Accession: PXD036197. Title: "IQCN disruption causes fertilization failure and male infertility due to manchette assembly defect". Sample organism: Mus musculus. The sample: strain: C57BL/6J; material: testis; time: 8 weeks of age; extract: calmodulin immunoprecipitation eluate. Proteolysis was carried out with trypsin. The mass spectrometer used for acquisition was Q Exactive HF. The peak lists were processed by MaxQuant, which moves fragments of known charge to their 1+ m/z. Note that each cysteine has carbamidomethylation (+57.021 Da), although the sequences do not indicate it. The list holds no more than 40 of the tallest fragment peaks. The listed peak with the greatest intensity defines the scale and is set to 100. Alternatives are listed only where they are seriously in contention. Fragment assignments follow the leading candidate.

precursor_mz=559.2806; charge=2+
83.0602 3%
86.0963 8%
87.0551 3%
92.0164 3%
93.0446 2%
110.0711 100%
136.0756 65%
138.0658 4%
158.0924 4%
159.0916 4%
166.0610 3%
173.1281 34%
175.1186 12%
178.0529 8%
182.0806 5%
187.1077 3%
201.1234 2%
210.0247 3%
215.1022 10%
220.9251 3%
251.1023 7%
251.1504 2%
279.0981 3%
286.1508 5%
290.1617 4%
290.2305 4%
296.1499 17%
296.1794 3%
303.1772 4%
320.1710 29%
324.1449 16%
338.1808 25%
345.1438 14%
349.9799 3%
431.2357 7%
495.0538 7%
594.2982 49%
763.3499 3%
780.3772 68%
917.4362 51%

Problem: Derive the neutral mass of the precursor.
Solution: Using (m/z − 1.00728) × 2, the mass is 1116.547 Da.

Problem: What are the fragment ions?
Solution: 175.1186 (y1), 303.1772 (y2), 431.2357 (y3), 594.2982 (y4), 780.3772 (y5), 917.4362 (y6), 201.1234 (b2), 338.1808 (b3), 158.0924 (y1-NH3), 286.1508 (y2-NH3), 763.3499 (y5-NH3), 320.1710 (b3-H2O), 173.1281 (a2), 251.1504 (int. IH), 296.1499 (int. HW-CO), 324.1449 (int. HW), 86.0963 (imm. L/I), 110.0711 (imm. H), 136.0756 (imm. Y), 159.0916 (imm. W)

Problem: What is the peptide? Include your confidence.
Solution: SIHWYQQR
How sure: confident

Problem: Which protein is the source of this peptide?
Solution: Immunoglobulin kappa variable 5-48 (Igkv5-48, P01642), residues 52 to 59.

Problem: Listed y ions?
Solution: y1, y2, y3, y4, y5 and y6.

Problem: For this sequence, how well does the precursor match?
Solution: Referenced to the computed m/z of 559.2805, the error is +0.2 ppm.

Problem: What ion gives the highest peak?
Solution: m/z 110.0711 corresponds to imm. H, i.e. the immonium ion of histidine.